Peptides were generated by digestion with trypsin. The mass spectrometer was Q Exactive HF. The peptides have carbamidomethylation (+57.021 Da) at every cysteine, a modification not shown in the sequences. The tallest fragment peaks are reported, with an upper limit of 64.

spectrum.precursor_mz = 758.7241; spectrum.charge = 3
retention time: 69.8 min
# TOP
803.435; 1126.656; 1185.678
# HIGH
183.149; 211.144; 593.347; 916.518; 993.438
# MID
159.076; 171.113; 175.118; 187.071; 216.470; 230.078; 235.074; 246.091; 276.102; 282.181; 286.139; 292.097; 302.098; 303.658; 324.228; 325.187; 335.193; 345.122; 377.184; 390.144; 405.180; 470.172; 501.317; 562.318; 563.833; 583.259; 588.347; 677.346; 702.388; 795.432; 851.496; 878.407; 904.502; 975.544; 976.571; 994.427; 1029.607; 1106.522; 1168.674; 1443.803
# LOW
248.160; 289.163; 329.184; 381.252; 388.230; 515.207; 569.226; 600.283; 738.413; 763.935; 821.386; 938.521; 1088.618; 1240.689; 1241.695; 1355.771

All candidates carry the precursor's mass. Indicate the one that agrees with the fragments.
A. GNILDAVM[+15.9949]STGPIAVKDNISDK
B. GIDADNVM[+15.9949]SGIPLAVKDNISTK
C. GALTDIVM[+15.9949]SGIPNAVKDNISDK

Choice B (GIDADNVM[+15.9949]SGIPLAVKDNISTK). Matched b and y ions stand at 0 for A, 13 for B and 0 for C.

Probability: 0.99
Annotation: 171.113 = b2 | 248.160 = y2 | 282.181 = internal-PLA | 286.139 = b3 | 292.097 = internal-M[+15.9949]SG | 302.098 = internal-DAD | 324.228 = internal-IPL | 335.193 = y3 | 381.252 = internal-GIPL | 405.180 = internal-M[+15.9949]SGI | 562.318 = y5 | 569.226 = b6-NH3 | 593.347 = y11^2 | 677.346 = y6 | 795.432 = y15^2 | 904.502 = y8 | 975.544 = y9 | 1088.618 = y10 | 1185.678 = y11 | 1355.771 = y13
Likely co-fragmented peptide: SGMNPLITNSLVNR (2+, m/z 758.40): 175.118 = y1 | 276.102 = b3 | 289.163 = y2 | 388.230 = y3 | 390.144 = b4 | 588.347 = y5 | 600.283 = b6 | 702.388 = y6 | 803.435 = y7 | 916.518 = y8 | 1029.607 = y9 | 1126.656 = y10